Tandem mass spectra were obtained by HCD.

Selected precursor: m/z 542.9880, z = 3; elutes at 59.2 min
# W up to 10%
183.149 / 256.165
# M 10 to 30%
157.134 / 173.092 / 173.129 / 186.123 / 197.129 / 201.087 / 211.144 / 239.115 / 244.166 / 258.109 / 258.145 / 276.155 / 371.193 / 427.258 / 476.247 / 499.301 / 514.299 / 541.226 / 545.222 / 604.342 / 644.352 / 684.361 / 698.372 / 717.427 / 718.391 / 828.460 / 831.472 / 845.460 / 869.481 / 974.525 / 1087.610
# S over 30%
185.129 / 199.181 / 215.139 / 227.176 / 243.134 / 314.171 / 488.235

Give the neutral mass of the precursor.
Mass (neutral) 1625.942 Da, computed as (m/z − 1.00728) × 3.

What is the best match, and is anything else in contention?
ILLAELEQLKGQGKS
Chance of being right: 0.99

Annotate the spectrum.
476.25 = y5+, 604.34 = y6+, 717.43 = y7+, 974.53 = y9+, 1087.61 = y10+, 644.35 = y12++, 227.18 = b2+, 828.46 = y8-NH3+, 199.18 = a2+, 314.17 = int(LAE), 371.19 = int(LEQ), 427.26 = int(LLAE)

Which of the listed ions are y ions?
y5, y6, y7, y9, y10 and y12.

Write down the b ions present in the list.
b2.

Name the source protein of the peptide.
Vimentin (VIM, P08670), residues 130 to 144.